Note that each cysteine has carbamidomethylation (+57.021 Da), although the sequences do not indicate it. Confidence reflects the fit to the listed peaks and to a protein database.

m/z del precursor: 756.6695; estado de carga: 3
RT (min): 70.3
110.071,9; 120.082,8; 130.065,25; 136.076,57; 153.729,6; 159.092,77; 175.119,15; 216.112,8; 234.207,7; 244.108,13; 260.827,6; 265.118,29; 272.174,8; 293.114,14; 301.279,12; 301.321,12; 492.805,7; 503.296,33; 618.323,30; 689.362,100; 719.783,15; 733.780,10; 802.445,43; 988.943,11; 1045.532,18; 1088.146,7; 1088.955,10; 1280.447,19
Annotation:
  175.119 y1
  503.296 y4
  618.323 y5
  689.362 y6
  802.445 y7
  1045.532 y9
  293.114 b2
  733.780 b12++
  265.118 a2
  216.112 int. GW-CO
  244.108 int. GW
  110.071 imm. H
  120.082 imm. F
  136.076 imm. Y
  159.092 imm. W
Best candidate: YEDGFHQCDAGWLADQTVR
Confidence in the match: probable, 90%
Alternative assignments: -
Chemical formula: C98H138N28O33S | Theoretical neutral mass: 2266.9702 Da | Precursor error: +7.3 ppm | Bonds covered: 7 of 18 | Order taken from the database: Y1-E2, D3-A10, G11-W12, Q16-V18

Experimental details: The material is from Homo sapiens. The sample: material: articular cartilage; clinical group: normal (Collins grade 0-1); treatment: no treatment; time: 21 days culture; medium: low-glucose phenol red-free DMEM. The peptides result from digestion with trypsin. Which instrument and fragmentation? Q Exactive HF-X and HCD.